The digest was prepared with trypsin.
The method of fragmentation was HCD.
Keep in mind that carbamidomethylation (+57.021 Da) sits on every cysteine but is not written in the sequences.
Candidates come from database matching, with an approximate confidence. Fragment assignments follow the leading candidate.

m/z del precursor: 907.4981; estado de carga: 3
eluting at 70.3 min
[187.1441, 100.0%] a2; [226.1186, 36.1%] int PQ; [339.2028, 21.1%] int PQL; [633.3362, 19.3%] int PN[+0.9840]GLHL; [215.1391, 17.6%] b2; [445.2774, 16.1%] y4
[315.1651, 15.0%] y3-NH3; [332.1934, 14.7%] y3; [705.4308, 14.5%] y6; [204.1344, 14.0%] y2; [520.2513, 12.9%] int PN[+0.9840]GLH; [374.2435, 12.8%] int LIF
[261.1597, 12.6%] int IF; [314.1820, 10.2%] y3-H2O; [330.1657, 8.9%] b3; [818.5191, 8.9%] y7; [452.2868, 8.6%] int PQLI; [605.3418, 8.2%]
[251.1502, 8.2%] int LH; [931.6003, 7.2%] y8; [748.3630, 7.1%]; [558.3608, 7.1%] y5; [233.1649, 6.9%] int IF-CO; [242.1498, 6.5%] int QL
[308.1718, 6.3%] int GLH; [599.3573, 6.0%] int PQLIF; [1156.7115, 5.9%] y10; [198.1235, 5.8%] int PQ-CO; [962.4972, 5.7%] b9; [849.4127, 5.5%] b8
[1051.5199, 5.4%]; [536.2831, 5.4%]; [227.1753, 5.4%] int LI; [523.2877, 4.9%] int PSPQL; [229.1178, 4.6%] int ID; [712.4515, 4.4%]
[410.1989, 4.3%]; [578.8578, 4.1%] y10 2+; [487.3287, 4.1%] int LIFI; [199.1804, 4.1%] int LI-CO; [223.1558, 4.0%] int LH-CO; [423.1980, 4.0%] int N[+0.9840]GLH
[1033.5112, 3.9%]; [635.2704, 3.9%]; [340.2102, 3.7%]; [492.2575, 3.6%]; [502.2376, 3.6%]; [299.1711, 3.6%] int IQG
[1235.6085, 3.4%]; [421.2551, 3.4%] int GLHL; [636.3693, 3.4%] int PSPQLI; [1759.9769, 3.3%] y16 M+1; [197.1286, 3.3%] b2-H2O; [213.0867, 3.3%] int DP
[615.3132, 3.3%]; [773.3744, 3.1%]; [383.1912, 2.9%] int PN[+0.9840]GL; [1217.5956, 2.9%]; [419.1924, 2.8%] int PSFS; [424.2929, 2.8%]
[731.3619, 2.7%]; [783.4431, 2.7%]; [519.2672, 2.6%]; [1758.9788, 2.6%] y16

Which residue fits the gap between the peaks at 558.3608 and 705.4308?
Difference 147.0700, in line with phenylalanine (F) (residue mass 147.0684).

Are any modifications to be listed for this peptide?
Yes, this peptide has deamidation on N5.

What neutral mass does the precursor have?
2719.472 Da, i.e. (m/z − 1.00728) × 3.

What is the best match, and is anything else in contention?
TIDPN[+0.9840]GLHLPSFSPSPQLIFIIQGK
Confidence in the match: strong, 90%

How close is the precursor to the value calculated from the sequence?
Error +5.1 ppm vs. calculated m/z 907.4934.

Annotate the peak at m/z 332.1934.
The peak at m/z 332.1934 comes from y3, that is, the last 3 residues (QGK), charge 1+.